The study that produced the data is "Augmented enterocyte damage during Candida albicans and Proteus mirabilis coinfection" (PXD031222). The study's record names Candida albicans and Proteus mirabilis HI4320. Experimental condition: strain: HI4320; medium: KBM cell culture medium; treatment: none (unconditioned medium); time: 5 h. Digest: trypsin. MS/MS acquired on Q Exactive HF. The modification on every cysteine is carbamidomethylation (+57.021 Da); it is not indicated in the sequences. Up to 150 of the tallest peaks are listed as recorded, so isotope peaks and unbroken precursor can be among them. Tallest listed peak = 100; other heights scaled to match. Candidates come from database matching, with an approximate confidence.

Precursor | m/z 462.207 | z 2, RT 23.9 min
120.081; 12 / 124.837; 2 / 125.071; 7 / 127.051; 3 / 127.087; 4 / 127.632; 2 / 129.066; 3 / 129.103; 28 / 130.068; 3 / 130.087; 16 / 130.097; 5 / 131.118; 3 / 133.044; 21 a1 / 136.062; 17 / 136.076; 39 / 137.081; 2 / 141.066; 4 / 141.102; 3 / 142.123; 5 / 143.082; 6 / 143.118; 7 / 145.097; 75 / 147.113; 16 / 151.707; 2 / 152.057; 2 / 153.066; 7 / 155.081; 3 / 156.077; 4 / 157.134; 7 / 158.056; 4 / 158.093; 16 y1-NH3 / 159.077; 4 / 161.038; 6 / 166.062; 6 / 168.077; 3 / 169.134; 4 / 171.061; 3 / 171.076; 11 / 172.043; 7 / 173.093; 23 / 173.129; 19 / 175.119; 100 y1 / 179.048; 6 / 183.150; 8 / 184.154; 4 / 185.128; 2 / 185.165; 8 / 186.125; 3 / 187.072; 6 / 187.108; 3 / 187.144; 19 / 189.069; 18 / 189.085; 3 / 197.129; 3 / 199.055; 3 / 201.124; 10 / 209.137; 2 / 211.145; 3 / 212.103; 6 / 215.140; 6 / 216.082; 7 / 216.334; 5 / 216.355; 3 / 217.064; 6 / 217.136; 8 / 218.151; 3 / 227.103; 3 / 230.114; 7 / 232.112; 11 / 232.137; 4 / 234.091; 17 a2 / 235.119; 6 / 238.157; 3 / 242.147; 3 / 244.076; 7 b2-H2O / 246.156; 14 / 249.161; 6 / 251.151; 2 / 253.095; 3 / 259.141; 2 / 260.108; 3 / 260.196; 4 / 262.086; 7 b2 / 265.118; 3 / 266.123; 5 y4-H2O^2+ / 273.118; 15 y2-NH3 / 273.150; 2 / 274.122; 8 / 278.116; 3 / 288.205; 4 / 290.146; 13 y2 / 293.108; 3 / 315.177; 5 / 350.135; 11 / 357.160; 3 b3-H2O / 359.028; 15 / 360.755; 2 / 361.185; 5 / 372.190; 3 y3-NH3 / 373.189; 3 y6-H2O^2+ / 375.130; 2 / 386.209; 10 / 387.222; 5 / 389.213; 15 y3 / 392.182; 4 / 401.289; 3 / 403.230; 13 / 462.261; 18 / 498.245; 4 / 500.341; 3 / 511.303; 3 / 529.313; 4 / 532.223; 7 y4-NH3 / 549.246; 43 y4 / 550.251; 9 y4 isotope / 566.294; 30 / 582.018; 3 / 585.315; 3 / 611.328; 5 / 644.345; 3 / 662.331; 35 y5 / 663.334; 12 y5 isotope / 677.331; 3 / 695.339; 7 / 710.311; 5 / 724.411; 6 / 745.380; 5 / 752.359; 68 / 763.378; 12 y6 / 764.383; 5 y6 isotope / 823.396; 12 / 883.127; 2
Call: CTLCVDR
Estimated probability: 99%
Other possibilities: none
Modifications: only the fixed ones | Theoretical neutral mass: 922.4001 Da | Matched intensity: 28% | Species: Proteus mirabilis | Precursor neutral mass: 922.399 Da | Stretches of unproven order: none
Probably mixed in: TAGEYLDR [z=2] - b2 at 173.093 | b3 at 230.114 | y3 at 403.230 | y4 at 566.294 | y5 at 695.339 | y6 at 752.359 | y7 at 823.396